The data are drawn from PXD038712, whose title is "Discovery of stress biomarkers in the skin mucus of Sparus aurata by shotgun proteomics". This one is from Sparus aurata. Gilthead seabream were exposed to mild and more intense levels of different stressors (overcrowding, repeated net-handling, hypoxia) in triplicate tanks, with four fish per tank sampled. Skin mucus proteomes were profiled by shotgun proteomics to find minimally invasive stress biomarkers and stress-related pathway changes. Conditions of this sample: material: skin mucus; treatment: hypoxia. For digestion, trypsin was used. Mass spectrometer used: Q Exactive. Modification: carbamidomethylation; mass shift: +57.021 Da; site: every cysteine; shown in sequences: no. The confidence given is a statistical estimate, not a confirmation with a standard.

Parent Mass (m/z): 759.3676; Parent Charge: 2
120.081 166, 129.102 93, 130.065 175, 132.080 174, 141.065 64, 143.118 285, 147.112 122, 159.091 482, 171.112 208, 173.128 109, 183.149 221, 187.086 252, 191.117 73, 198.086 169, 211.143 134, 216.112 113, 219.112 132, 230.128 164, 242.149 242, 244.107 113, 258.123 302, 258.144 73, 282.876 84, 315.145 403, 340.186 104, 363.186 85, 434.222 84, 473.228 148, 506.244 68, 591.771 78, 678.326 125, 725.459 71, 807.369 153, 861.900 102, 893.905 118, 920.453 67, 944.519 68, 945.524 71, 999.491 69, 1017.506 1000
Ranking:
  AWGWPIETATEEK	99%
Modifications: none; Error: +0.6 ppm; Explained intensity: 56%; Cleavages seen: 8 of 12; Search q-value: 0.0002; Protein's organism: Sparus aurata; Stretches of unproven order: A1-W2, T8-A9, T10-E12
Peaks accounted for: 129.10 [y1-H2O], 147.11 [y1], 159.09 [imm. W], 183.15 [internal-PI-CO], 211.14 [internal-PI], 216.11 [internal-WG-CO], 230.13 [a2], 244.11 [internal-WG], 258.12 [b2], 258.14 [y2-H2O], 315.15 [b3], 340.19 [internal-PIE], 506.24 [y4], 678.33 [y6], 807.37 [y7], 920.45 [y8], 999.49 [y9-H2O], 1017.51 [y9]